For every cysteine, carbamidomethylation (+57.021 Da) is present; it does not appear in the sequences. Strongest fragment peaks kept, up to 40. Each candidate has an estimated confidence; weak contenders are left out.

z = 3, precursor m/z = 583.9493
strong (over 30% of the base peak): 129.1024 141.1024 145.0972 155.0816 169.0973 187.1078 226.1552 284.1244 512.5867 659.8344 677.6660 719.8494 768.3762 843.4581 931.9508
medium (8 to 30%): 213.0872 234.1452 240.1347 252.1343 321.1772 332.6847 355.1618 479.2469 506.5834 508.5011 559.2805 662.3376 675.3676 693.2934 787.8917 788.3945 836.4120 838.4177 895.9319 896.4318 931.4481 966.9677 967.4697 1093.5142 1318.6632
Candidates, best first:
  DVPDSQQHPAPEKSSK (0.90)
PTMs: none
Precursor error: -3.9 ppm
Bonds covered: 7 of 15
Protein's organism: Homo sapiens
Observed mass: 1748.826 Da
Residues whose order the peaks leave open: D1-V2, S5-H8, P9-A10, P11-K13, S15-K16
Labelled peaks: 129.1024 (y1-H2O), 187.1078 (a2), 768.3762 (y14 2+), 512.5867 (y14 3+), 843.4581 (y8), 719.8494 (y13 2+), 675.3676 (y6), 662.3376 (y12 2+), 693.2934 (internal PDSQQH), 234.1452 (y2), 321.1772 (y3)

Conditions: Species sampled: Homo sapiens. Protease used: trypsin. Fragmentation was carried out by HCD.